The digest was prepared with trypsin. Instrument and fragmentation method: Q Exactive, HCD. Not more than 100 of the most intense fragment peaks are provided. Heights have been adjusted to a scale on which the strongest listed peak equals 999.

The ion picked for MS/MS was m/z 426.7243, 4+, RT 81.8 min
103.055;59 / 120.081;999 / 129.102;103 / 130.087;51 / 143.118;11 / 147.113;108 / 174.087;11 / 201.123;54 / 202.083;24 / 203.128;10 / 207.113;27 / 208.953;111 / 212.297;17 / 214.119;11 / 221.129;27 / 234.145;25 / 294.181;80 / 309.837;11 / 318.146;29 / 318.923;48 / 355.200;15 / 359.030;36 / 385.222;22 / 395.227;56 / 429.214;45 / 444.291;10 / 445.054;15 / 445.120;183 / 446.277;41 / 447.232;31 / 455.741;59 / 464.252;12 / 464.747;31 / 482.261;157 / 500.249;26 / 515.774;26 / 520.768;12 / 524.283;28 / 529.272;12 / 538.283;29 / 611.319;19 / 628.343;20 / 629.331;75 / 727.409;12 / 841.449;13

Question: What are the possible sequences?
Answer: DLRDKVNSFFSTFK
Certainty: 0.99

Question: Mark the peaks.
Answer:
mz,ion
120.081,imm F
482.261,y4
147.113,y1
129.102,y1-18
294.181,y2
629.331,y5
455.741,b8-18^2+
395.227,y3
201.123,a2
130.087,y1-17
464.747,b8^2+
538.283,b9^2+
500.249,b4
202.083,internal NS
385.222,b3
628.343,b5
611.319,b5-17
355.200,b6-18^2+
841.449,b7
727.409,b6
464.252,y4-18
529.272,b9-18^2+
214.119,internal VN
174.087,internal NS-28

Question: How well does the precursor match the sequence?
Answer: The computed m/z is 426.7242; the error is therefore +0.1 ppm.

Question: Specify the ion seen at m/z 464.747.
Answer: That's b8^2+ at m/z 464.747, in other words the first 8 residues (DLRDKVNS), charge 2+.

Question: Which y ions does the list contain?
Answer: y1, y2, y3, y4 and y5.

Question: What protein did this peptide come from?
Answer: Apolipoprotein A-IV (APOA4, P06727), residues 346 to 359.